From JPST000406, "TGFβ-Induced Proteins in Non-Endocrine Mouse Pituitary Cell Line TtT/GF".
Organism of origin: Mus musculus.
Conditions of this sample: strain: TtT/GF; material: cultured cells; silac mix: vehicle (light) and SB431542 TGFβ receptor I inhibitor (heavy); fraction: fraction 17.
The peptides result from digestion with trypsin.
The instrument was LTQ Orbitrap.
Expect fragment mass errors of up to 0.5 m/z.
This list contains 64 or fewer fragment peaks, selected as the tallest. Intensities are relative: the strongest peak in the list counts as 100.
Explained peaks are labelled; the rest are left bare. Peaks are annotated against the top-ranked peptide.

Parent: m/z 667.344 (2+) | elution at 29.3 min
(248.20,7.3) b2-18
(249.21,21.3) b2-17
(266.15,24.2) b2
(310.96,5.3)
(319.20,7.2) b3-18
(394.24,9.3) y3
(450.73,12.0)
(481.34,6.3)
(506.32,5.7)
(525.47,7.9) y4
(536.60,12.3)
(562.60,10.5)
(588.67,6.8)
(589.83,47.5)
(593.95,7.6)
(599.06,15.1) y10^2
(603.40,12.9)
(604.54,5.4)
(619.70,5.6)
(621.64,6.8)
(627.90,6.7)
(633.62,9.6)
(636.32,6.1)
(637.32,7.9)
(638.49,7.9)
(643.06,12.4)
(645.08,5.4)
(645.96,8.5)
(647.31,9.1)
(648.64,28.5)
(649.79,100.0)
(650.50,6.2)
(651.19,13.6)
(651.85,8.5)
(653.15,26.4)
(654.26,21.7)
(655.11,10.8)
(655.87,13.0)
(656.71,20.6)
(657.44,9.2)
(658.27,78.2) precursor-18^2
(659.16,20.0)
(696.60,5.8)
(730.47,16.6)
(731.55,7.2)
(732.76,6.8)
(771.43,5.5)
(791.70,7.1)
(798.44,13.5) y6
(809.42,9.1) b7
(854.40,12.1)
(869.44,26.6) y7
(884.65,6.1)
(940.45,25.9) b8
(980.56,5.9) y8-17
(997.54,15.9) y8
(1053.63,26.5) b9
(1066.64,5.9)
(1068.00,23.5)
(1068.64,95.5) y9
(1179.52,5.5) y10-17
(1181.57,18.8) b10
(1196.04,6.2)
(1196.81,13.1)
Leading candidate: HQAQAC[Carbamidomethyl]LMLQK[Label:13C(6)] [0.99]
Modified residues: carbamidomethylation on C6 and a heavy SILAC label on K11
Formula: C49[13C]6H94N18O16S2
Intensity explained: 40%
Backbone bonds with an ion: 9 of 10
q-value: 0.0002
Organism: Mus musculus
Stretches of unproven order: C6-L7